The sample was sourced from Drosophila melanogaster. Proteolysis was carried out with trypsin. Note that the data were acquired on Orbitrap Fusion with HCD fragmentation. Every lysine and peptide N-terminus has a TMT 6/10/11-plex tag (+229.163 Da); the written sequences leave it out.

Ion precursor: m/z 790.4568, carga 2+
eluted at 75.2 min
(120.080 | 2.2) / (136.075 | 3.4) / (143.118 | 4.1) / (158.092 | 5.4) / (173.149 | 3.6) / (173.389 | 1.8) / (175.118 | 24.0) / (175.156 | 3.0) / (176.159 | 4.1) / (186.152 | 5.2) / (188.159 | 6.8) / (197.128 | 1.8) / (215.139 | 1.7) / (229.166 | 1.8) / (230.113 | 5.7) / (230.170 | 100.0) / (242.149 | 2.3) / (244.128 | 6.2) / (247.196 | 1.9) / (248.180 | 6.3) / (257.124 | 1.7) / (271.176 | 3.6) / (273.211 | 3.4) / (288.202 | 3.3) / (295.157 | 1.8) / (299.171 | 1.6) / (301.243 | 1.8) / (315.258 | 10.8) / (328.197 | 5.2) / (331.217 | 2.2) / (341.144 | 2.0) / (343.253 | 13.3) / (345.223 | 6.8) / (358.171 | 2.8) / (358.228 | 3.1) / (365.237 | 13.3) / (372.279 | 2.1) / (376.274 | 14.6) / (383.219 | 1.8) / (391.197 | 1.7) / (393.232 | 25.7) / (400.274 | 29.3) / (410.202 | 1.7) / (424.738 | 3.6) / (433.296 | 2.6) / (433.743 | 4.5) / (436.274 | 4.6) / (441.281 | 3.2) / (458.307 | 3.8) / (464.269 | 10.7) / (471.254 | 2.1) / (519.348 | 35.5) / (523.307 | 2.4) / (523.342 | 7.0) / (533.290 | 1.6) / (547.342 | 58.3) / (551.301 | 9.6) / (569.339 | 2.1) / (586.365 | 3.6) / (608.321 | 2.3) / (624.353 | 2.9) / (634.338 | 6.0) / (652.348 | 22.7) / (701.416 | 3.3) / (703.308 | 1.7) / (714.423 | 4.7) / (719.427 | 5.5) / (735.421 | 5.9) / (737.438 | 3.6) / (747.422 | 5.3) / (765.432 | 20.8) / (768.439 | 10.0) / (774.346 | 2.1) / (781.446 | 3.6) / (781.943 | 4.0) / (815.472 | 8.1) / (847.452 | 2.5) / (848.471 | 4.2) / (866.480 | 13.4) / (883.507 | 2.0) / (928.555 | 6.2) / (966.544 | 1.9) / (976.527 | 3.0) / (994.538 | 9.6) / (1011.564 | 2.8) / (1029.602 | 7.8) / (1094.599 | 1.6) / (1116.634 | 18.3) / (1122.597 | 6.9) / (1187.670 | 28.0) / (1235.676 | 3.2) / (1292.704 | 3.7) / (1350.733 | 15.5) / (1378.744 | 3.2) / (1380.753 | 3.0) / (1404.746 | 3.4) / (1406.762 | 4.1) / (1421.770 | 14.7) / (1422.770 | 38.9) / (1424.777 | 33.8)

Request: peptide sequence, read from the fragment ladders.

The neutral mass calculated from the precursor m/z 790.4568 and charge 2+ is 1578.899 Da.

The y ions, taken from the C-terminus, build up from water plus a proton (19.018):
y1 175.118: +156.100 = R
y2 288.202: +113.084 = L/I
y3 345.223: +57.021 = G
y4 458.307: +113.084 = L/I
y5 586.365: +128.058 = Q
y6 714.423: +128.058 = Q
y7 815.472: +101.049 = T
y8 928.555: +113.083 = L/I
y9 1029.602: +101.047 = T
y10 1116.634: +87.032 = S
y11 1187.670: +71.036 = A
From the final y ion to the whole peptide (MH+): 392.24 = Y with the terminal +229.16

b ladder, starting at 1.007 for a proton, read from the N-terminus:
b1 393.232: +392.225 = Y with the terminal +229.16
b2 464.269: +71.037 = A
b3 551.301: +87.032 = S
b4 652.348: +101.047 = T
b5 765.432: +113.084 = L/I
b6 866.480: +101.048 = T
b7 994.538: +128.058 = Q
b8 1122.597: +128.059 = Q
b9 1235.676: +113.079 = L/I
b10 1292.704: +57.028 = G
Subtracting water and the last b ion from MH+: 269.19 = a gap that may be L/I + R (this step gives no order)

Peptide match YASTITQQLGIR; calc. mass 1578.893 Da. Telling L from I takes more than these masses.

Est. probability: 90%
Annotated peaks: y1 at 175.118; y2 at 288.202; y3 at 345.223; y4 at 458.307; y5 at 586.365; y6 at 714.423; y7 at 815.472; y8 at 928.555; y9 at 1029.602; y10 at 1116.634; y11 at 1187.670; b1 at 393.232; b2 at 464.269; b3 at 551.301; b4 at 652.348; b5 at 765.432; b6 at 866.480; b7 at 994.538; b8 at 1122.597; b9 at 1235.676; b10 at 1292.704; y1-NH3 at 158.092; y2-NH3 at 271.176; y3-NH3 at 328.197; y4-NH3 at 441.281; y5-NH3 at 569.339; b3-H2O at 533.290; b4-H2O at 634.338; b5-H2O at 747.422; b6-H2O at 848.471; b7-H2O at 976.527; a1 at 365.237; a2 at 436.274; a3 at 523.307; a4 at 624.353; a5 at 737.438; a7 at 966.544; a8 at 1094.599; precursor-H2O++ at 781.446; precursor-NH3++ at 781.943; internal-QLG at 299.171; internal-TQQ at 358.171; internal-ITQQ at 471.254; imm. Y at 136.075; cleaved tag at 230.170